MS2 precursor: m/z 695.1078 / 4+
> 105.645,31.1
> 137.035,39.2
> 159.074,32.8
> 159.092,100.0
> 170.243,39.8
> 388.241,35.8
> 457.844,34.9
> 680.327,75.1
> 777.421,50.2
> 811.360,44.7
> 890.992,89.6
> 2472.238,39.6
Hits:
1. KSHLPVIIDPSHATGINWMVESMSK | weak
Neutral mass: 2776.402 Da
Peak labels:
> 105.645,31.1 ?
> 137.035,39.2 ?
> 159.074,32.8 int. TG
> 159.092,100.0 immonium W
> 170.243,39.8 ?
> 388.241,35.8 b7++
> 457.844,34.9 ?
> 680.327,75.1 y6
> 777.421,50.2 b15++
> 811.360,44.7 y7
> 890.992,89.6 b17++
> 2472.238,39.6 ?

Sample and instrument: In terms of species, the sample is from Eubacterium maltosivorans. Sample details: material: cells; medium: basal medium with 2.5 g/L peptone and 2.5 g/L yeast extract; time: late exponential phase. The digesting enzyme was trypsin. These are HCD spectra acquired on Orbitrap Exploris 480.